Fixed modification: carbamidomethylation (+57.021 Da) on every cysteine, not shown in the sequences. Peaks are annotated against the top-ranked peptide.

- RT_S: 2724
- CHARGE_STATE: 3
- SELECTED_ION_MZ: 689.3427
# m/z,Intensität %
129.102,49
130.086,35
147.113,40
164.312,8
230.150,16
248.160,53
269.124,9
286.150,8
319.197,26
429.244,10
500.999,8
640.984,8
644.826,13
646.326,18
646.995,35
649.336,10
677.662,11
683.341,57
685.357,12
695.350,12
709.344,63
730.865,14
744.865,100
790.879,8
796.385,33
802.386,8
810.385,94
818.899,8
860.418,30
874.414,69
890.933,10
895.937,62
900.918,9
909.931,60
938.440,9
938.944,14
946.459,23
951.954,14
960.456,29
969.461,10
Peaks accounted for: 129.102 (y(1)-H2O), 130.086 (y(1)-NH3), 147.113 (y(1)), 230.150 (y(2)-H2O), 248.160 (y(2)), 269.124 (b(2)-NH3), 286.150 (b(2)), 319.197 (y(3)), 429.244 (y(4)-H2O), 644.826 (b(11)^2+), 646.326 (y(17)^3+), 649.336 (y(6)), 683.341 (precursor-H2O^3+), 685.357 (b(6)), 709.344 (b(12)^2+), 744.865 (b(13)^2+), 790.879 (y(14)^2+), 810.385 (b(14)^2+), 874.414 (b(15)^2+), 890.933 (y(16)^2+), 900.918 (b(16)-H2O^2+), 909.931 (b(16)^2+), 960.456 (b(17)^2+)
Sequence: ERSLAQCRSSLEAMQATK (0.99)
Precursor mass error: +0.9 ppm
Intensity explained: 72%
Protein: Structural maintenance of chromosomes protein (LOC113505843, A0A7E5WUG4)
Organism: Trichoplusia ni

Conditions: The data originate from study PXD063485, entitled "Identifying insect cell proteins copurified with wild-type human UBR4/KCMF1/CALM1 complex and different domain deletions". The biological material was derived from Trichoplusia ni. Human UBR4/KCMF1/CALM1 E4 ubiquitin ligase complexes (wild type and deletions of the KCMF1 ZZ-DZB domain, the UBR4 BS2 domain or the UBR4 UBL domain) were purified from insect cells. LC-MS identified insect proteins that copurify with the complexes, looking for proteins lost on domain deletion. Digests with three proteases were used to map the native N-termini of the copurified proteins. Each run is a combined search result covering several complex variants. Sample conditions: strain: High Five cells; material: purified recombinant human UBR4/KCMF1/CALM1 complex with copurified insect proteins; extract: HisTrap affinity and size-exclusion purification. Digestion enzyme: trypsin. The mass spectrometer used was Orbitrap Exploris 480, with HCD as the fragmentation method.